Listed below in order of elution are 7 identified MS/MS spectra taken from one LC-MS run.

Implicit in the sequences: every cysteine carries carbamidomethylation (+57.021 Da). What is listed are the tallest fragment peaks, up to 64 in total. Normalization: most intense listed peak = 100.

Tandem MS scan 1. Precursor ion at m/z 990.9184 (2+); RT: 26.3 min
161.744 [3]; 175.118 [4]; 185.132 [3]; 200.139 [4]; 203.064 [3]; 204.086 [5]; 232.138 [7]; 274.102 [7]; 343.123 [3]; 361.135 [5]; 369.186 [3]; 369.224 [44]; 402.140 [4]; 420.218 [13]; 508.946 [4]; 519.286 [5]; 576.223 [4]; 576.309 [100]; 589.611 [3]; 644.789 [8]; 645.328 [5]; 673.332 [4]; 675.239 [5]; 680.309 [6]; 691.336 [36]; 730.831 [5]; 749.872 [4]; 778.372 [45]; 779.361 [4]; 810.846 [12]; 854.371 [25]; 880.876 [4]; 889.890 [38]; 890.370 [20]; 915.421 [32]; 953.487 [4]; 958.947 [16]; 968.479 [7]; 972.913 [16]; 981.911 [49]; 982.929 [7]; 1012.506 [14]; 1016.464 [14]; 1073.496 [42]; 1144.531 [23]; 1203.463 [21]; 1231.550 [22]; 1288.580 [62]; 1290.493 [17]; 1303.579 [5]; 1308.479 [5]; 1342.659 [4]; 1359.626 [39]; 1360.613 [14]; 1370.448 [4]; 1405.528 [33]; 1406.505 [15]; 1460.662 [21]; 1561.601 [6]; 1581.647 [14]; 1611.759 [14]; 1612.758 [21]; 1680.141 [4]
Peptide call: SDASCTAGSAGTHSN[Deamidated]GVSTGR (99%)
Mods: deamidation on N15
Calculated mass: 1979.8239 Da
Intensity explained: 72%
Bonds covered: 18 of 20
Protein match: P2X purinoceptor 4 (P2RX4, Q99571)
Fragment ions:
ion	m/z
y1	175.118
b2	203.064
y2	232.138
b3	274.102
b4-H2O	343.123
b4	361.135
y4	420.218
y5	519.286
y6	576.309
y14++	644.789
y7-H2O	673.332
b7-H2O	675.239
y15++	680.309
y7	691.336
y16++	730.831
y8	778.372
y17++	810.846
y18++	854.371
y19-H2O++	880.876
y19++	889.890
y9	915.421
precursor-H2O++	981.911
y10	1016.464
y11	1073.496
y12	1144.531
b13	1203.463
y13	1231.550
y14	1288.580
b14	1290.493
y15	1359.626
b15	1405.528
y16	1460.662
b17	1561.601

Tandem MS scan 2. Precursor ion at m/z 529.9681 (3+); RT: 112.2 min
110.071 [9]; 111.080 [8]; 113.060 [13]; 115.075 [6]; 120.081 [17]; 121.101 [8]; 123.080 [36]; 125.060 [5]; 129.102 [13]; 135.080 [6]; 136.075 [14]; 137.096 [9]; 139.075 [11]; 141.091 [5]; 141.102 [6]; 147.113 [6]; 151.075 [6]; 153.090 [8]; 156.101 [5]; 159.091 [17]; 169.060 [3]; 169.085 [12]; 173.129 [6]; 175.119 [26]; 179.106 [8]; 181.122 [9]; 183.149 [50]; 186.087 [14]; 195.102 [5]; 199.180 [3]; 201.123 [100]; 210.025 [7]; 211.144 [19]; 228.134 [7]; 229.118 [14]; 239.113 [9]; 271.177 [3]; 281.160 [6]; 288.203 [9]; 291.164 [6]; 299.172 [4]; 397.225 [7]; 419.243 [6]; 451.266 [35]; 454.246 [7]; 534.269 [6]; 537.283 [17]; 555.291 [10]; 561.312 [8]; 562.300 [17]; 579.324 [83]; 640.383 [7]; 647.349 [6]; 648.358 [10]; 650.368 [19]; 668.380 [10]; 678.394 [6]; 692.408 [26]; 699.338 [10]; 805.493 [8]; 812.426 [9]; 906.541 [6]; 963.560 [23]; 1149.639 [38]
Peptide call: DIPIWGTLIQYIR (99%)
Mods: none
Calculated mass: 1586.8821 Da
Intensity explained: 59%
Bonds covered: 10 of 12
Protein match: Lysophosphatidylcholine acyltransferase 1 (LPCAT1, Q8NF37)
Fragment ions:
ion	m/z
imm. Y	136.075
imm. W	159.091
y1	175.119
int(IP-CO)	183.149
a2	201.123
int(IP)	211.144
b2	229.118
y2-NH3	271.177
y2	288.203
int(PIW)	397.225
y3	451.266
int(PIWG)	454.246
int(PIWGT)	555.291
y4-H2O	561.312
y4-NH3	562.300
y4	579.324
int(PIWGTL)	668.380
y5	692.408
y6	805.493
y7	906.541
y8	963.560
y9	1149.639

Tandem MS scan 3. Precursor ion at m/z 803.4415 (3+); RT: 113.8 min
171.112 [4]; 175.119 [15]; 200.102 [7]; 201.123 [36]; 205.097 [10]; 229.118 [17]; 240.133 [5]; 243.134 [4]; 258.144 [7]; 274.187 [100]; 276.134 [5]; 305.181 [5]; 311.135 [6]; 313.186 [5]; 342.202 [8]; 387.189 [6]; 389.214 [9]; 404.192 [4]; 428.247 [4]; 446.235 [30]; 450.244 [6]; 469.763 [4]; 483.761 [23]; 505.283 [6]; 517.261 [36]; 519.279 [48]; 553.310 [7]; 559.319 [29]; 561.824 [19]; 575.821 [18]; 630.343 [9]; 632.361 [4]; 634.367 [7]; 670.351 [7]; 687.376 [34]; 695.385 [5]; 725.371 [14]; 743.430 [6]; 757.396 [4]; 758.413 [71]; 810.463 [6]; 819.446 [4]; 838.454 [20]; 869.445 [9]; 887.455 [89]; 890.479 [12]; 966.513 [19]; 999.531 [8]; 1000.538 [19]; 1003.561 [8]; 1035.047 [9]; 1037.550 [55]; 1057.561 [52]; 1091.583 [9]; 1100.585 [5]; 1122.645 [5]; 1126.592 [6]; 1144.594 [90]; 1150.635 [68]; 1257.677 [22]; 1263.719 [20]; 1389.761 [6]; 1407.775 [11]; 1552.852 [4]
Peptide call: FGAQLAHIQALISGIEAQLGDVR with an M+1 precursor (90%)
Mods: none
Calculated mass: 2406.3019 Da
Intensity explained: 84%
Bonds covered: 19 of 22
Protein match: Keratin, type I cytoskeletal 19 (KRT19, P08727)
Fragment ions:
ion	m/z
int(GI)	171.112
y1	175.119
int(AQ)	200.102
int(IS)	201.123
b2	205.097
int(ISG-H2O)	240.133
int(IE)	243.134
int(ISG)	258.144
y2	274.187
b3	276.134
int(AQL)	313.186
int(SGIE)	387.189
y3	389.214
b4	404.192
y4	446.235
int(QLAH)	450.244
b9++	483.761
b10++	519.279
y5	559.319
b11++	575.821
b12++	632.361
y6-NH3	670.351
y6	687.376
b14-H2O++	695.385
b7	725.371
y7	758.413
a8	810.463
b8	838.454
y8-H2O	869.445
y8	887.455
b9	966.513
y9	1000.538
b10	1037.550
y10	1057.561
a11	1122.645
y11-H2O	1126.592
y11	1144.594
b11	1150.635
y12	1257.677
b12	1263.719
b14-H2O	1389.761
b14	1407.775

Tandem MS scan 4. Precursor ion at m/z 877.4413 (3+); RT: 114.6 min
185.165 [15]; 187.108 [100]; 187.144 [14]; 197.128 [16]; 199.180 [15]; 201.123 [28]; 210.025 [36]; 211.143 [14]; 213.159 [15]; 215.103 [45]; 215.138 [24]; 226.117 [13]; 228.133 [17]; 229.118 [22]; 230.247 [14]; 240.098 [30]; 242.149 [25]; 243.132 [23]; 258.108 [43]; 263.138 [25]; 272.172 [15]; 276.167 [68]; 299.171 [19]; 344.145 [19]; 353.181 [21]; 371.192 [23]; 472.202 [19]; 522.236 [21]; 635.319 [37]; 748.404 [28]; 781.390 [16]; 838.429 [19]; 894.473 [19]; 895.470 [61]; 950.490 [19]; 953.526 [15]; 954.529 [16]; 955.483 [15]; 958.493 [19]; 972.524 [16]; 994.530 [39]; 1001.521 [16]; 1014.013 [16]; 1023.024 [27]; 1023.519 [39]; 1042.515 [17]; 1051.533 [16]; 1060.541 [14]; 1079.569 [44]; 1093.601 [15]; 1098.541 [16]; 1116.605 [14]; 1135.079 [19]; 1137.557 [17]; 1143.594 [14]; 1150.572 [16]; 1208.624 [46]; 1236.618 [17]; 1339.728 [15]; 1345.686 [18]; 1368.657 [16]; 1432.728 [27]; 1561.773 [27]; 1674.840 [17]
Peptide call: DVEQLEQLIESHDVVFLLMDTR with an M+1 precursor (90%)
Mods: none
Calculated mass: 2628.3105 Da
Intensity explained: 69%
Bonds covered: 18 of 21
Protein match: Ubiquitin-like modifier-activating enzyme ATG7 (ATG7, O95352)
Fragment ions:
ion	m/z
a2	187.108
int(VE-CO)	201.123
b2	215.103
int(LE-CO)	215.138
int(VE)	229.118
int(EQ-H2O)	240.098
int(QL)	242.149
int(LE)	243.132
int(EQ)	258.108
y2	276.167
b3	344.145
int(EQL-H2O)	353.181
int(EQL)	371.192
b4	472.202
y4	522.236
y5	635.319
y6	748.404
y13++	781.390
y15++	894.473
y7	895.470
b8	955.483
y16++	958.493
y8	994.530
y17-H2O++	1014.013
y17++	1023.024
y17++ isotope	1023.519
b9-NH3	1051.533
y18++	1079.569
y9	1093.601
y19-NH3++	1135.079
y19++	1143.594
y10	1208.624
y11	1345.686
y12	1432.728
y13	1561.773
y14	1674.840

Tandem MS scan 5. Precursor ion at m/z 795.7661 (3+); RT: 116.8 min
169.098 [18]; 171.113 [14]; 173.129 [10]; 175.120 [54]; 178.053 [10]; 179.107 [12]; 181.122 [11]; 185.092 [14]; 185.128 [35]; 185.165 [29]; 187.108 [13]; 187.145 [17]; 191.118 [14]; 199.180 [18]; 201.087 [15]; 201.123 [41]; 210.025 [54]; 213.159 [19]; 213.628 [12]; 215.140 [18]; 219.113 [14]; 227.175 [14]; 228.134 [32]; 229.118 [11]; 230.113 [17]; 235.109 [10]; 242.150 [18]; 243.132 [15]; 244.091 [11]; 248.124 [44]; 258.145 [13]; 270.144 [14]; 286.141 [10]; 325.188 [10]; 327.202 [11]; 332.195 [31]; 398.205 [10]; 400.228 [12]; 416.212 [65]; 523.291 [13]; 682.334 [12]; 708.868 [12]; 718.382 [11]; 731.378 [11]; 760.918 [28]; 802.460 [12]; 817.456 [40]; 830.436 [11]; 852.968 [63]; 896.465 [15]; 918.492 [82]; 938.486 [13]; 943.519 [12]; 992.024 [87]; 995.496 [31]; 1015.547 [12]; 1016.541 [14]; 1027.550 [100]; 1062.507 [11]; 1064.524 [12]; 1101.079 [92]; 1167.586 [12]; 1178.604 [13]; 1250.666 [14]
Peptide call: ALFAFMALSFIRDEVTWLVR (90%)
Mods: none
Calculated mass: 2384.2715 Da
Intensity explained: 50%
Bonds covered: 8 of 19
Protein match: Nck-associated protein 1-like (NCKAP1L, P55160)
Fragment ions:
ion	m/z
int(LS-CO)	173.129
y1	175.120
b2	185.128
int(LV-CO)	185.165
int(FA-CO)	191.118
int(LS)	201.123
int(LV)	213.159
int(FA)	219.113
int(EV)	229.118
int(SF)	235.109
b3	332.195
y12++	760.918
y13++	817.456
y14++	852.968
y15++	918.492
y16++	992.024
y17++	1027.550
y18++	1101.079

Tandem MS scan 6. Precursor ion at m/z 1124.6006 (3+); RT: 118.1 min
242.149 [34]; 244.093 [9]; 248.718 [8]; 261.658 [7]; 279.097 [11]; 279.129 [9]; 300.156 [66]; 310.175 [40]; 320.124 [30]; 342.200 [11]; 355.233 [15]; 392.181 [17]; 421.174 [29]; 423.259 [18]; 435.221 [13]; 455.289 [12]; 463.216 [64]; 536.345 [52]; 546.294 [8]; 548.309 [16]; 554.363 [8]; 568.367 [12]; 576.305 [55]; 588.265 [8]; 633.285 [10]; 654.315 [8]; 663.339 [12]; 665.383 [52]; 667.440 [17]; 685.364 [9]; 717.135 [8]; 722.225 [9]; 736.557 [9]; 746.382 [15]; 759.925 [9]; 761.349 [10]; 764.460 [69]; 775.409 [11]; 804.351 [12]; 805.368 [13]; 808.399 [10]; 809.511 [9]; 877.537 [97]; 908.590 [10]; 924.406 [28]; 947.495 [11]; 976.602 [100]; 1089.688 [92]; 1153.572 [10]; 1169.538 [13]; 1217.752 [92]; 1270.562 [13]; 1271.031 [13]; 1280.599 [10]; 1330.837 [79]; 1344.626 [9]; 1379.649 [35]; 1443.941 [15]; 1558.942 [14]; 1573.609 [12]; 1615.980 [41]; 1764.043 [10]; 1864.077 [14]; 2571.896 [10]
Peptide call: ALDYLSTCIDQVQTFGDILQLVIVELIYK with an M+1 precursor (90%)
Mods: only the fixed ones
Calculated mass: 3369.7782 Da
Intensity explained: 80%
Bonds covered: 21 of 28
Protein match: Coatomer subunit beta (COPB1, P53618)
Fragment ions:
ion	m/z
int(LQ)	242.149
int(DQ)	244.093
int(DY)	279.097
b3	300.156
y2	310.175
int(FGD)	320.124
int(DIL)	342.200
int(ILQ)	355.233
int(LDY)	392.181
int(TFGD)	421.174
y3	423.259
a4	435.221
int(IVEL)	455.289
b4	463.216
y4	536.345
a5	548.309
b5	576.305
b6	663.339
y5	665.383
b7-H2O	746.382
y6	764.460
y7	877.537
b8	924.406
y8	976.602
y9	1089.688
y10	1217.752
b11	1280.599
y11	1330.837
b12	1379.649
y12	1443.941
y13	1558.942
y14	1615.980
y16	1864.077

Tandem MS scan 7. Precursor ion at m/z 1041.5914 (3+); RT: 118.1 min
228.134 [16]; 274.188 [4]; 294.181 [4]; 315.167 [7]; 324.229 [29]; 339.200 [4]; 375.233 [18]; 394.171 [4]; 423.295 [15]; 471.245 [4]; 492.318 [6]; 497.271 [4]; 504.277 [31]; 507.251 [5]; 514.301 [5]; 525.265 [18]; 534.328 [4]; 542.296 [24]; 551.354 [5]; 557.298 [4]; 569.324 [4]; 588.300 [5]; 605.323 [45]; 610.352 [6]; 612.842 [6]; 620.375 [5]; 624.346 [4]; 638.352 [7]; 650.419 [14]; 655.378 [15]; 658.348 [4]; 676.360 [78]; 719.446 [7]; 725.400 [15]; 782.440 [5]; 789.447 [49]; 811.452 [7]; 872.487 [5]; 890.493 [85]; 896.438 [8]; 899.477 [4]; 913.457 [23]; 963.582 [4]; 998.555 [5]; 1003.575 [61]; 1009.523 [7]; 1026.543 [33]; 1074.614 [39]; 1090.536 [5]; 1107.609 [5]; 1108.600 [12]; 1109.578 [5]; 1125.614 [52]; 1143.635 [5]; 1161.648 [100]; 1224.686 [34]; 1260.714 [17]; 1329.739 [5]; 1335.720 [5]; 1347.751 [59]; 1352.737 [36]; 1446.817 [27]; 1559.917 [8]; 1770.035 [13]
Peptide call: GGISNILEELVVQPLLVSVSALTLATETVR with an M+1 precursor (85%)
Mods: none
Calculated mass: 3120.7646 Da
Intensity explained: 89%
Bonds covered: 23 of 29
Protein match: T-complex protein 1 subunit delta (CCT4, P50991)
Fragment ions:
ion	m/z
b3	228.134
y2	274.188
b4	315.167
int(PLL)	324.229
int(QPL)	339.200
y3	375.233
int(PLLV)	423.295
int(EELV)	471.245
y4	504.277
a6	514.301
b6-NH3	525.265
b6	542.296
y5-NH3	588.300
y5	605.323
b7-NH3	638.352
b7	655.378
y6-H2O	658.348
y6	676.360
y7	789.447
y8-H2O	872.487
y8	890.493
b9-NH3	896.438
b9	913.457
a10	998.555
y9	1003.575
b10-NH3	1009.523
b10	1026.543
y10	1074.614
b11-H2O	1107.609
b11-NH3	1108.600
b11	1125.614
y11-H2O	1143.635
y11	1161.648
b12	1224.686
y12	1260.714
y13-H2O	1329.739
b13-NH3	1335.720
y13	1347.751
b13	1352.737
y14	1446.817
y15	1559.917
y17	1770.035

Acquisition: Sample species: Homo sapiens. Protease: trypsin. Fragment ions were generated by HCD.